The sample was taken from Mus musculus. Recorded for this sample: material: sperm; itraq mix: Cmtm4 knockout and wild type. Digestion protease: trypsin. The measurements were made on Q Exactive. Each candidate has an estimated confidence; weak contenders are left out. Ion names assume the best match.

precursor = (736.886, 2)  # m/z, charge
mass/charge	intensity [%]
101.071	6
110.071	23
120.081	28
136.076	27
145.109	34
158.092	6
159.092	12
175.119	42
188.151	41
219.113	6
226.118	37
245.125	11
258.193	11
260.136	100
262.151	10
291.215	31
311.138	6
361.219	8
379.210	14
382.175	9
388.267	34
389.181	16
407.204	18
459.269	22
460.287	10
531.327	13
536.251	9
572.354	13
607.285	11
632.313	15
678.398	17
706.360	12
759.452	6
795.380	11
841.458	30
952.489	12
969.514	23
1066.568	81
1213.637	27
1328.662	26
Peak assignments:
101.071	imm Q
120.081	imm F
136.076	imm Y
145.109	cleaved tag
158.092	y1-17
175.119	y1
219.113	FA internal
226.118	PQ internal
245.125	y2-17
260.136	b1
262.151	y2
311.138	YF internal
361.219	y3
379.210	a2
382.175	YFA internal
389.181	PQY internal
407.204	b2
460.287	y4
531.327	y5
536.251	FPQY internal
607.285	PQYFA internal
632.313	b4
678.398	y6
706.360	PQYFAV internal
795.380	b5
841.458	y7
952.489	y8-17
969.514	y8
1066.568	y9
1213.637	y10
Putative IDs:
1. [iTRAQ4plex]-DFPQYFAVVSR - very strong, 99%
Modified residues: an iTRAQ 4-plex tag on the N-terminus
Elemental formula: C67[13C]3H101N16[15N]O18
Calculated mass: 1471.7581 Da
Cleavages seen: 10 of 10
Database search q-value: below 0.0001
Residues the ladder does not order: none